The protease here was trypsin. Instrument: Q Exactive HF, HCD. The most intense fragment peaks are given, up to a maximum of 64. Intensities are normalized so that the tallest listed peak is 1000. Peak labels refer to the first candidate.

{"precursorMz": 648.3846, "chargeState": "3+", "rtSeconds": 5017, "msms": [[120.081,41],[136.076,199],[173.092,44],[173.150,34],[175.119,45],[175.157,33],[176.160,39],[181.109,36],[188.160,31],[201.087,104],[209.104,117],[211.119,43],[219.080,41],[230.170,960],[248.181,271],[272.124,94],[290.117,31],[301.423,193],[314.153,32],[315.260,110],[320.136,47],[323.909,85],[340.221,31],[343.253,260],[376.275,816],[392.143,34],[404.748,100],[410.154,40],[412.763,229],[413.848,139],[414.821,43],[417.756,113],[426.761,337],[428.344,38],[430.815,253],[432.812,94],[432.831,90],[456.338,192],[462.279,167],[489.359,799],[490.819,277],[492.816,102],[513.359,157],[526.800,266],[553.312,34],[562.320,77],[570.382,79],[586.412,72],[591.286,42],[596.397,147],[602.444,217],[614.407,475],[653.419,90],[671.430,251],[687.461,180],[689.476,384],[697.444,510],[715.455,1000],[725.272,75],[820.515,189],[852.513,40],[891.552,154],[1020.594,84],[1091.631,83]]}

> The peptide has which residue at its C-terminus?
Residue: lysine (K).

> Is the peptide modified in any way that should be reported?
Yes. Mods: a TMT 6/10/11-plex tag on the N-terminus and a TMT 6/10/11-plex tag on K14.

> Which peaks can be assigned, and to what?
376.275 y1, 489.359 y2, 602.444 y3, 689.476 y4, 820.515 y5, 891.552 y6, 1020.594 y7, 1091.631 y8, 343.253 b1, 456.338 b2, 513.359 b3, 614.407 b4, 715.455 b5, 852.513 b6, 426.761 b6²⁺, 462.279 b7²⁺, 526.800 b8²⁺, 562.320 b9²⁺, 596.397 b4-H2O, 697.444 b5-H2O, 417.756 b6-H2O²⁺, 553.312 b9-H2O²⁺, 315.260 a1, 428.344 a2, 586.412 a4, 687.461 a5, 173.092 internal AE-CO, 181.109 internal HA-CO, 201.087 internal AE, 209.104 internal HA, 219.080 internal MS, 272.124 internal AEA, 290.117 internal AMS, 230.170 tag ion

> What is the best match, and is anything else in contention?
[+229.1629]-LLGTTHAEAMSILK[+229.1629]
Posterior probability: 0.99

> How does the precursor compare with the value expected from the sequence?
Calculated m/z 648.3848 implies an error of -0.4 ppm.